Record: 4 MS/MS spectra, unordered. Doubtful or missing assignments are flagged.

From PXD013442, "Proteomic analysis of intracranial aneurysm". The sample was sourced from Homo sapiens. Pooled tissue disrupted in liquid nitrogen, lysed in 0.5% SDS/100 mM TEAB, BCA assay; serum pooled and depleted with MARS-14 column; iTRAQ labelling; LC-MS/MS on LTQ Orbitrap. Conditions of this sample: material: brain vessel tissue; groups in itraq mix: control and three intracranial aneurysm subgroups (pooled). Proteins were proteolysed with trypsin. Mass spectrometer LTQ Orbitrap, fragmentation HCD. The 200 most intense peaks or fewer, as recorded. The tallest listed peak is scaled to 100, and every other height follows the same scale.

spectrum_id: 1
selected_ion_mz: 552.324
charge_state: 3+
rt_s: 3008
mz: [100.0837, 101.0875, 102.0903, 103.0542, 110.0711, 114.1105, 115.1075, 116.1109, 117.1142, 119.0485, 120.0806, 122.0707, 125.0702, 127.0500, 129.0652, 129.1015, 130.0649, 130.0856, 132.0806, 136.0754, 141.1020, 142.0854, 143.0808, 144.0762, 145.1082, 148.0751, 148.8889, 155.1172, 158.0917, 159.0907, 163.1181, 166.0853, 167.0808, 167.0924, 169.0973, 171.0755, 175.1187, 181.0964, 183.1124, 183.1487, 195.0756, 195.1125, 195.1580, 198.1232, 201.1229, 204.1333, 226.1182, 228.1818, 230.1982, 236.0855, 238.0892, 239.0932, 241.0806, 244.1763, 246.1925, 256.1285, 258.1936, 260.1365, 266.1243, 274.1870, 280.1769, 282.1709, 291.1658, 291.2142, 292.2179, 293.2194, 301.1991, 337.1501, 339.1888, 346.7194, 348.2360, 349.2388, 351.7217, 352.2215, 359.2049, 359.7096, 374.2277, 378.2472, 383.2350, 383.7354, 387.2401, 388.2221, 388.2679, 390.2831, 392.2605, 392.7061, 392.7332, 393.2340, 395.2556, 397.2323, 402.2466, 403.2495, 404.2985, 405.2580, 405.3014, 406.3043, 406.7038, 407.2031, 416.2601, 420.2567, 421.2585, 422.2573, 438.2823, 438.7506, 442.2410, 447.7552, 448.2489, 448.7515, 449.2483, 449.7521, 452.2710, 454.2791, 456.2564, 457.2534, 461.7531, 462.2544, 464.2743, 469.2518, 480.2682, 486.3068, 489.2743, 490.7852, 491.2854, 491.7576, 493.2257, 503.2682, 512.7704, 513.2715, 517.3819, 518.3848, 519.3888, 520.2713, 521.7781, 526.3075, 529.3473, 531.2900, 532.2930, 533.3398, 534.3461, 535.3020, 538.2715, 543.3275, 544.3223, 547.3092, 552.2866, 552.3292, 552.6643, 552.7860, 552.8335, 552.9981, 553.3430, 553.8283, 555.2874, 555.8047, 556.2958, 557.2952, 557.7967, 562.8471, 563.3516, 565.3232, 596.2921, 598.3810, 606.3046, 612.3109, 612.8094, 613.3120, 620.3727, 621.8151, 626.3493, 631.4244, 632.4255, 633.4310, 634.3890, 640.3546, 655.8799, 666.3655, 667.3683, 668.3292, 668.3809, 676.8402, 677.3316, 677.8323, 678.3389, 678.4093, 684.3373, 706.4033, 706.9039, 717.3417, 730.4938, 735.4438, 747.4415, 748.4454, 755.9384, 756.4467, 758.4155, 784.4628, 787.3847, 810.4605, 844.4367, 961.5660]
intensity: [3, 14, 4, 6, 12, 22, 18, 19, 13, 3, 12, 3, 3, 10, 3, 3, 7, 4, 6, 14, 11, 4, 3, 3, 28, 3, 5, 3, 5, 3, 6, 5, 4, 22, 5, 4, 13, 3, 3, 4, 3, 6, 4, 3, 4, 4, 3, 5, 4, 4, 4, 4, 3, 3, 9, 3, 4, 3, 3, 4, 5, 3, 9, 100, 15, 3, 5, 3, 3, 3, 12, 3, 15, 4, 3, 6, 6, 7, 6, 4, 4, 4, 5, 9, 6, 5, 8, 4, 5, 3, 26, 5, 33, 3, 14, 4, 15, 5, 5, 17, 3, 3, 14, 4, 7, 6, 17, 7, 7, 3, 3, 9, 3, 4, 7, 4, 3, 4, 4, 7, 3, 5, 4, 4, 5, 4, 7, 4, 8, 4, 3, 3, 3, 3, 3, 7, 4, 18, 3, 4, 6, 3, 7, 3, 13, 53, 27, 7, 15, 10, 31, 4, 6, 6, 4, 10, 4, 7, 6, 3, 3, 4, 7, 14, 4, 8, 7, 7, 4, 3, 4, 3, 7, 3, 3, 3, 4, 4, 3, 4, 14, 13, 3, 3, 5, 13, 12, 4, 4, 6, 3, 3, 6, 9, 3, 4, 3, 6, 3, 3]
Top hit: (+144.10)-VTGESH(+57.02)IGGVLLK(+144.10)
Match probability: 0.70
Not ruled out: nothing close
Peak identities:
y1+	291.2142
y2+	404.2985
y3+	517.3819
y6+	730.4938
y9++	562.8471
y11++	655.8799
y12++	706.4033
b1+	244.1763
b3+	402.2466
b4+	531.2900
b6++	406.7038
b8++	491.7576
b9++	520.2713
b11++	626.3493
y1-NH3+	274.1870
precursor+++	552.3292
Imm-H	110.0711
intact tag	145.1082
tag reporter	114.1105
tag reporter	115.1075
tag reporter	116.1109
tag reporter	117.1142
y1+ isotope	292.2179
y1+ 2nd isotope	293.2194
b3+ isotope	403.2495
y2+ isotope	405.3014
y2+ 2nd isotope	406.3043
b6++ isotope	407.2031
y3+ isotope	518.3848
y3+ 2nd isotope	519.3888
b4+ isotope	532.2930
precursor+++ isotope	552.6643
precursor+++ 2nd isotope	552.9981
y9++ isotope	563.3516
y12++ isotope	706.9039

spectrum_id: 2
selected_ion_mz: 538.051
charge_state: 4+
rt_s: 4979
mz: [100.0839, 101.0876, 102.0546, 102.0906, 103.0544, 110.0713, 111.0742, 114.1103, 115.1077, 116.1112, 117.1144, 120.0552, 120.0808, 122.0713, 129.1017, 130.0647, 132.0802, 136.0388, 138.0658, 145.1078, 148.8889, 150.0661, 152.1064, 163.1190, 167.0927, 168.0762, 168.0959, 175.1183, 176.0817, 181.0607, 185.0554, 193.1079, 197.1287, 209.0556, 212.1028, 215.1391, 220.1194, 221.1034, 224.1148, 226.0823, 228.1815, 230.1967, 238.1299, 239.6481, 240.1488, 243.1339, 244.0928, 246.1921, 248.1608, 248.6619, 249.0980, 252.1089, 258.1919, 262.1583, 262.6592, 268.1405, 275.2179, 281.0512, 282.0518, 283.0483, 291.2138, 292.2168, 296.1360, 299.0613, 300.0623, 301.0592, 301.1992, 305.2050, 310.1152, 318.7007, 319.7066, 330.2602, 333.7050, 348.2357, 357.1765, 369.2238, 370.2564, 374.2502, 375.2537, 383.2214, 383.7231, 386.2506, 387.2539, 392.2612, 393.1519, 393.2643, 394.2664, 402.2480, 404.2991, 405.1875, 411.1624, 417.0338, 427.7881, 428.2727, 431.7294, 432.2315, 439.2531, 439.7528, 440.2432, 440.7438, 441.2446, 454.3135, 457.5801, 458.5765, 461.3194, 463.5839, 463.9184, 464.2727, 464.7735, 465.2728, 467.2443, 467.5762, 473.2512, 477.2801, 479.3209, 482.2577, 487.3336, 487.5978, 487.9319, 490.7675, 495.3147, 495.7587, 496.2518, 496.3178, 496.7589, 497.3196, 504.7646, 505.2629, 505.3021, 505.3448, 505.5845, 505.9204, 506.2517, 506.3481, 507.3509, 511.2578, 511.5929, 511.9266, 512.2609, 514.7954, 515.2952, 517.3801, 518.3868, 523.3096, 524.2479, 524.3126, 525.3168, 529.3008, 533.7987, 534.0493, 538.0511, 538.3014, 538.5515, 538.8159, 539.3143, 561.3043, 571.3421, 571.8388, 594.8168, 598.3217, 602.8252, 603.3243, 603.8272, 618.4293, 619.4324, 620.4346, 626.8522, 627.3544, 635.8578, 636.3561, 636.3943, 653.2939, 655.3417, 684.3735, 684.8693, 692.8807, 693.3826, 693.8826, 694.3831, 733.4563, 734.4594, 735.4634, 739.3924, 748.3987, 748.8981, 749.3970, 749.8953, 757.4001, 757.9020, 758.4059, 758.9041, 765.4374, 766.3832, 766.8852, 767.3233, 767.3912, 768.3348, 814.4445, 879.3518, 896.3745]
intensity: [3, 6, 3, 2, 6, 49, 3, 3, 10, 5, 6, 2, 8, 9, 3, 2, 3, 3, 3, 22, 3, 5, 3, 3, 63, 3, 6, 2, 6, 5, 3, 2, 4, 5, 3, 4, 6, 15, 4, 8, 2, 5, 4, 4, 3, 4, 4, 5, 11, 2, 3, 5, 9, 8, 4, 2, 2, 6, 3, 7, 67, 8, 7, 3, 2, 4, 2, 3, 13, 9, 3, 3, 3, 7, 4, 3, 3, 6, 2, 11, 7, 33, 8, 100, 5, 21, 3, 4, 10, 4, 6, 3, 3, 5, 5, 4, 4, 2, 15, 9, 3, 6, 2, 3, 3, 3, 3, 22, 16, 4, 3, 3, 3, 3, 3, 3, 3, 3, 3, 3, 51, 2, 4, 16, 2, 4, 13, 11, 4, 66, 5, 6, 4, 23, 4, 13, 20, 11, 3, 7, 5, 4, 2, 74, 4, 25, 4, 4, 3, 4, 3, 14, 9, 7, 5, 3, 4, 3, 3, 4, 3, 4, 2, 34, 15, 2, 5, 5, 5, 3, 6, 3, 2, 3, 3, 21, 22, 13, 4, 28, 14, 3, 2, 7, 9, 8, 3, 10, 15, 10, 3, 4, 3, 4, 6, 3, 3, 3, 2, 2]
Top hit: (+144.10)-LQHLENELTH(+57.02)DIITK(+144.10)
Match probability: 0.75
Not ruled out: nothing close
Peak identities:
y1+	291.2138
y2+	392.2612
y3+	505.3448
y4+	618.4293
y5+	733.4563
y6++	464.2727
y7++	514.7954
y8++	571.3421
y9++	635.8578
y10++	692.8807
y11++	757.4001
b1+	258.1919
b2+	386.2506
b3+	523.3096
b3++	262.1583
b4+	636.3943
b4++	318.7007
b5+	765.4374
b5++	383.2214
b6++	440.2432
b7++	504.7646
b8++	561.3043
b11++	766.3832
b11+++	511.2578
y2-H2O+	374.2502
y3-H2O+	487.3336
y9-H2O++	626.8522
b2-NH3+	369.2238
b3-H2O+	505.3021
b6-NH3++	431.7294
b7-H2O++	495.7587
b7-NH3++	496.2518
b9-H2O++	602.8252
a1+	230.1967
a3+	495.3147
precursor-NH3++++	533.7987
precursor++++	538.0511
int LT-H2O	197.1287
int LT	215.1391
int EN-H2O	226.0823
int LE	243.1339
int EN	244.0928
int TH(+57.02)-CO	268.1405
int TH(+57.02)	296.1360
int H(+57.02)D	310.1152
int LEN	357.1765
int TH(+57.02)D-H2O	393.1519
int TH(+57.02)D	411.1624
int LTH(+57.02)D	524.2479
Imm-E	102.0546
Imm-H	110.0713
intact tag	145.1078
tag reporter	114.1103
tag reporter	115.1077
tag reporter	116.1112
tag reporter	117.1144
Imm-H isotope	111.0742
b3++ isotope	262.6592
y1+ isotope	292.2168
y2-H2O+ isotope	375.2537
b5++ isotope	383.7231
b2+ isotope	387.2539
y2+ isotope	393.2643
y2+ 2nd isotope	394.2664
b6-NH3++ isotope	432.2315
b6++ isotope	440.7438
b6++ 2nd isotope	441.2446
y6++ isotope	464.7735
y6++ 2nd isotope	465.2728
a3+ isotope	496.3178
a3+ 2nd isotope	497.3196
b7++ isotope	505.2629
b11+++ isotope	511.5929
b11+++ 2nd isotope	511.9266
b11+++ 3rd isotope	512.2609
y7++ isotope	515.2952
b3+ isotope	524.3126
b3+ 2nd isotope	525.3168
precursor-NH3++++ isotope	534.0493
y8++ isotope	571.8388
b9-H2O++ isotope	603.3243
b9-H2O++ 2nd isotope	603.8272
y4+ isotope	619.4324
y4+ 2nd isotope	620.4346
y9-H2O++ isotope	627.3544
y9++ isotope	636.3561
y10++ isotope	693.3826
y10++ 2nd isotope	693.8826
y10++ 3rd isotope	694.3831
y5+ isotope	734.4594
y5+ 2nd isotope	735.4634
y11++ isotope	757.9020
y11++ 2nd isotope	758.4059
y11++ 3rd isotope	758.9041
b11++ isotope	766.8852
b11++ 2nd isotope	767.3912

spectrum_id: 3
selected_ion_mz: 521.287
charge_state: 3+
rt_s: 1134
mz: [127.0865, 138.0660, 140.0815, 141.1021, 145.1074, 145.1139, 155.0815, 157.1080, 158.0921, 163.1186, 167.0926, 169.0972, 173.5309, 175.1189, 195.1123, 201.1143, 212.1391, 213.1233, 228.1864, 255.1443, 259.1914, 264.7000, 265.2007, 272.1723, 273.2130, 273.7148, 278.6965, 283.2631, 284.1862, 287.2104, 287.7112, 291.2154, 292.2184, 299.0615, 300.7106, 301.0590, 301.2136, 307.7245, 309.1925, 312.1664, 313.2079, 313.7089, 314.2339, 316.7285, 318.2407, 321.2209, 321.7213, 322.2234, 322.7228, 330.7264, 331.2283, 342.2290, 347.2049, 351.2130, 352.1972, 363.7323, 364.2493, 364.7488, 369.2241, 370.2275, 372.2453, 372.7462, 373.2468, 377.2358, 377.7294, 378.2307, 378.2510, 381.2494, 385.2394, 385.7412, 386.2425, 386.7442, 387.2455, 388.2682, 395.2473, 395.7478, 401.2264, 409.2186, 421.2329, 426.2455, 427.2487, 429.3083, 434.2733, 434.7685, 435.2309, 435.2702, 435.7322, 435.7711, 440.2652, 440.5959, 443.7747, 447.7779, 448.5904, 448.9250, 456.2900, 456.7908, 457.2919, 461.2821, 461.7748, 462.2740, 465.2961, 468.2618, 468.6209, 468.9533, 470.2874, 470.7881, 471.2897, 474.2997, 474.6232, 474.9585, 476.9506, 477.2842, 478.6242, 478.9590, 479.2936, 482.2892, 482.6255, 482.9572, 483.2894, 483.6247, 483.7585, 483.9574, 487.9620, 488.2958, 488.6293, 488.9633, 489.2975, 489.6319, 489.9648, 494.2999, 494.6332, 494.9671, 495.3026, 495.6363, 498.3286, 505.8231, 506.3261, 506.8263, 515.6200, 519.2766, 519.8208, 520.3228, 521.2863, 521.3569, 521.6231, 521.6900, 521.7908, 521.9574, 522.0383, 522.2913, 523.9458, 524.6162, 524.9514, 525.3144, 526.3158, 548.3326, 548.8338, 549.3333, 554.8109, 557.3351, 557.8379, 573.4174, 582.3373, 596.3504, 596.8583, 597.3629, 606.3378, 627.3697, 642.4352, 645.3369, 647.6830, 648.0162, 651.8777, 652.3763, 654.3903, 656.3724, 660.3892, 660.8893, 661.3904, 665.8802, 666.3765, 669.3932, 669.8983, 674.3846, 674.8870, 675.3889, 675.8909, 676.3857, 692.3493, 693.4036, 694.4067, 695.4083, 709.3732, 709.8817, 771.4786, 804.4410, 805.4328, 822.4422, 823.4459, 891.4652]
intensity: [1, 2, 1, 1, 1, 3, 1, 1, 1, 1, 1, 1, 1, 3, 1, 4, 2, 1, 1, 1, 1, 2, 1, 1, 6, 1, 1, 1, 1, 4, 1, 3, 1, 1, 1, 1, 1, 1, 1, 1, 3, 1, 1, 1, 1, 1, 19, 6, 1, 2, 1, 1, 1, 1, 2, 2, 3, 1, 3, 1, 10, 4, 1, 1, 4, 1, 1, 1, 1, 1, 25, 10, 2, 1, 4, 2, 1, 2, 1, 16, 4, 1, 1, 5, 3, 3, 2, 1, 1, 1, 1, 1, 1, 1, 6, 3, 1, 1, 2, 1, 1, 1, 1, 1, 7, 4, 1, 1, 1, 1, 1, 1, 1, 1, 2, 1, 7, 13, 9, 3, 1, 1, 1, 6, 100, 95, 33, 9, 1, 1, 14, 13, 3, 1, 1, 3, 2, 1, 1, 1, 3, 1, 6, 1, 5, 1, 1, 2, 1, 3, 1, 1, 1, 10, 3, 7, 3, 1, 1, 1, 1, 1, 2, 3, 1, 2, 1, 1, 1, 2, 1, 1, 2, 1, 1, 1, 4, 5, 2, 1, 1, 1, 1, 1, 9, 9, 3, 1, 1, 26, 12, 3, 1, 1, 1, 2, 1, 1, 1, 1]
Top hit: (+144.10)-RK(+144.10)S(+79.97)EPAVGPPR
Match probability: 0.99
Not ruled out: nothing close
Peak identities:
y1+	175.1189
y2+	272.1723
y3+	369.2241
y4+	426.2455
y5+	525.3144
y6+	596.3504
y7+	693.4036
y7++	347.2049
y8+	822.4422
b2++	287.2104
b4++	435.2309
b5++	483.7585
b6++	519.2766
y1-H2O+	157.1080
y1-NH3+	158.0921
y2-NH3+	255.1443
y3-H2O+	351.2130
y3-NH3+	352.1972
y4-NH3+	409.2186
y8-H2O+	804.4410
y9-H3PO4+	891.4652
y10-H3PO4++	582.3373
b2-NH3++	278.6965
b3-H3PO4++	321.7213
b4-H3PO4++	386.2425
b5-H3PO4++	434.7685
b6-H3PO4++	470.2874
b8-H3PO4++	548.3326
a1+	273.2130
precursor-H3PO4+++	488.6293
precursor+++	521.2863
int GP-CO	127.0865
int PA-CO	141.1021
int GP	155.0815
int PA	169.0972
int PP	195.1123
intact tag	145.1074
b2++ isotope	287.7112
b3-H3PO4++ isotope	322.2234
b3-H3PO4++ 2nd isotope	322.7228
y3+ isotope	370.2275
b4-H3PO4++ isotope	386.7442
b4-H3PO4++ 2nd isotope	387.2455
y4+ isotope	427.2487
b5-H3PO4++ isotope	435.2702
b4++ isotope	435.7322
b5-H3PO4++ 2nd isotope	435.7711
b6-H3PO4++ isotope	470.7881
b6-H3PO4++ 2nd isotope	471.2897
precursor-H3PO4+++ isotope	488.9633
precursor-H3PO4+++ 2nd isotope	489.2975
precursor-H3PO4+++ 3rd isotope	489.6319
precursor+++ isotope	521.6231
precursor+++ 2nd isotope	521.9574
precursor+++ 3rd isotope	522.2913
y5+ isotope	526.3158
b8-H3PO4++ isotope	548.8338
b8-H3PO4++ 2nd isotope	549.3333
y7+ isotope	694.4067
y7+ 2nd isotope	695.4083
y8+ isotope	823.4459

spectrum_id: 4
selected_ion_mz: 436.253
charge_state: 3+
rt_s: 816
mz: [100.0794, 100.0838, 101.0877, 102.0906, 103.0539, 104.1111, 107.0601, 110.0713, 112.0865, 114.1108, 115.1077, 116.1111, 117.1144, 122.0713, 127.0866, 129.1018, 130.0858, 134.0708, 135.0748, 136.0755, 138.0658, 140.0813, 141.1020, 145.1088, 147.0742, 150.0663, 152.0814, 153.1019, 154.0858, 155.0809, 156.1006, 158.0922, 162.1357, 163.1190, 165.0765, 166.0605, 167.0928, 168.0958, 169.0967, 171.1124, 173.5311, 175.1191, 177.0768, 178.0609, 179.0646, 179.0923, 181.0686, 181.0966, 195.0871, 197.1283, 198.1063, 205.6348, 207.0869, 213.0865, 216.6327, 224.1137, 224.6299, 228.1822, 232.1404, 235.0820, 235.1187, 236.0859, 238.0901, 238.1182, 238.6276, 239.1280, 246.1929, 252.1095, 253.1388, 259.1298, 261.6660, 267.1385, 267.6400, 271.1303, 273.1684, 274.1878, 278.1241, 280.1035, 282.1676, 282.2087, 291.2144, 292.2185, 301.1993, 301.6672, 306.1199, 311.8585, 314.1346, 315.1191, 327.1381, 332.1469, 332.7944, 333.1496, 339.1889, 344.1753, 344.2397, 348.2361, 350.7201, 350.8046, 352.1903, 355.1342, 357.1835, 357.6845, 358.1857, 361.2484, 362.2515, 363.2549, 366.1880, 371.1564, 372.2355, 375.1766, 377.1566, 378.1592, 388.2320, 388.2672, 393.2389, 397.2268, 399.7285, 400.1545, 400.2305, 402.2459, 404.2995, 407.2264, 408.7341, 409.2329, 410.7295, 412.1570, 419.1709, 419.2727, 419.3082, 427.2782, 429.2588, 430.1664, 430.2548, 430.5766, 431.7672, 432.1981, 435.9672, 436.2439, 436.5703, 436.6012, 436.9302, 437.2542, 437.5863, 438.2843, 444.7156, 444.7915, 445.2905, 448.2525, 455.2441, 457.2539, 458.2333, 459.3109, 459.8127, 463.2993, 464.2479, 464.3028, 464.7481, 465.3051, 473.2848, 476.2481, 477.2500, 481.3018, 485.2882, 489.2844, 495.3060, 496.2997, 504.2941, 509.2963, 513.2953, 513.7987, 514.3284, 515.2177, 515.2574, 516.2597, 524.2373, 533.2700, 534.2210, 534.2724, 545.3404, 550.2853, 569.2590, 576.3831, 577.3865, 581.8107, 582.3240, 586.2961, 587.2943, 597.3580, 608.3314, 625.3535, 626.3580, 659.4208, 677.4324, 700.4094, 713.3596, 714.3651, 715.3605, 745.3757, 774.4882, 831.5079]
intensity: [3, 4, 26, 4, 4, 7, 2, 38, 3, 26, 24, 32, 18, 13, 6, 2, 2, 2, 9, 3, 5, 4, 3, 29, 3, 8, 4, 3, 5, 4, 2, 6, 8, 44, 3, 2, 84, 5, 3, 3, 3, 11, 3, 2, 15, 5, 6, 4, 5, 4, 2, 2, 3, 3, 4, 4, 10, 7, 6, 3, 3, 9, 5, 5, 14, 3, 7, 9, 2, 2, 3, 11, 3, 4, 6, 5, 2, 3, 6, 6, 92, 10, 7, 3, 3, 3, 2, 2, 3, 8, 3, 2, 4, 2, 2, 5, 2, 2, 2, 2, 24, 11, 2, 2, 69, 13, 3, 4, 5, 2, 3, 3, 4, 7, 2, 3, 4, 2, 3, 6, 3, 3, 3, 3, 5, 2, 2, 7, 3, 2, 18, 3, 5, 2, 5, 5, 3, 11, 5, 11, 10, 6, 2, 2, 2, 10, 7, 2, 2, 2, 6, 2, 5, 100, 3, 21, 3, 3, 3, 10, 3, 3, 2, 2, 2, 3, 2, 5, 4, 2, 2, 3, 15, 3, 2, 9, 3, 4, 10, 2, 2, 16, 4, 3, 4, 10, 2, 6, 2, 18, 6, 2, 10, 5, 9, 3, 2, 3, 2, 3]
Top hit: (+144.10)-HH(+57.02)GPTITAK(+144.10)
Match probability: 0.60
Not ruled out: (+144.10)-H(+57.02)HGPTITAK(+144.10) - 0.15
Peak identities (first sequence):
y1+	291.2144
y2+	362.2515
y3+	463.2993
y4+	576.3831
y5+	677.4324
y6+	774.4882
y7+	831.5079
y8++	513.2953
b1+	282.1676
b2+	476.2481
b2++	238.6276
b3+	533.2700
b3++	267.1385
b5++	366.1880
y1-NH3+	274.1878
y2-H2O+	344.2397
y3-H2O+	445.2905
y5-H2O+	659.4208
y8-H2O++	504.2941
b2-H2O+	458.2333
b3-H2O+	515.2574
b5-H2O+	713.3596
b5-H2O++	357.1835
b7-H2O++	464.2479
a2+	448.2525
precursor-NH3+++	430.5766
int GP-CO	127.0866
int GP	155.0809
int H(+57.02)G-CO	224.1137
int H(+57.02)G	252.1095
Imm-H	110.0713
intact tag	145.1088
tag reporter	114.1108
tag reporter	115.1077
tag reporter	116.1111
tag reporter	117.1144
b2++ isotope	239.1280
b3++ isotope	267.6400
y1+ isotope	292.2185
b5-H2O++ isotope	357.6845
b5-H2O++ 2nd isotope	358.1857
y2+ isotope	363.2549
y3+ isotope	464.3028
b7-H2O++ isotope	464.7481
y3+ 2nd isotope	465.3051
b2+ isotope	477.2500
y8++ isotope	513.7987
b3-H2O+ isotope	516.2597
b3+ isotope	534.2724
y4+ isotope	577.3865
b5-H2O+ isotope	714.3651